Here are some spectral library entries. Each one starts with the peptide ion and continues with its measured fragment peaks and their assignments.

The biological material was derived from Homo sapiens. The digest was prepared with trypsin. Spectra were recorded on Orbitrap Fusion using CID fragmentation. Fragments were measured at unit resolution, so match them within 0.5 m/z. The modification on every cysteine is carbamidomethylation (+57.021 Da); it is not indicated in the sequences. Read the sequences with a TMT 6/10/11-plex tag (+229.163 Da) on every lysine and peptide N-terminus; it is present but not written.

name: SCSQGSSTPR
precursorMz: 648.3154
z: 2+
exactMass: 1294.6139
ms2:
- [230.20, 57]
- [255.17, 91, "y2-NH3"]
- [272.17, 46, "y2"]
- [273.20, 39]
- [398.25, 176]
- [399.10, 79]
- [430.07, 84]
- [442.91, 61]
- [458.05, 27]
- [477.13, 75, "b2"]
- [501.13, 125]
- [502.35, 38]
- [537.23, 29]
- [564.20, 56, "b3"]
- [599.18, 45]
- [603.06, 54]
- [604.46, 55, "y6"]
- [608.46, 51]
- [612.35, 38]
- [613.53, 54]
- [624.46, 182]
- [625.37, 62]
- [626.48, 999]
- [627.47, 146]
- [629.28, 34]
- [630.38, 337]
- [632.27, 35]
- [633.55, 142]
- [634.69, 42]
- [636.35, 34]
- [638.89, 121]
- [639.68, 106]
- [641.19, 59]
- [642.36, 67]
- [733.46, 33]
- [795.44, 313]
- [796.58, 100]
- [797.51, 29]
- [808.38, 30, "a6"]
- [819.45, 97, "y8"]
- [827.98, 31]
- [836.40, 81, "b6"]
- [837.39, 34, "b6 13C"]
- [866.47, 88]
- [867.66, 52]
- [868.49, 27]
- [905.43, 29, "b7-H2O"]
- [923.44, 52, "b7"]
- [979.48, 94, "y9"]
- [980.41, 77]
- [996.62, 51]
- [1006.46, 83, "b8-H2O"]
- [1007.43, 80]
- [1024.47, 309, "b8"]
- [1025.41, 122, "b8 13C"]
- [1066.46, 37]
- [1067.72, 38]
- [1121.63, 29, "b9"]
- [1137.57, 46]
- [1138.58, 234]
- [1139.55, 209]
- [1140.59, 92]
- [1141.48, 71]
- [1142.29, 32]
Estimated probability: 0.99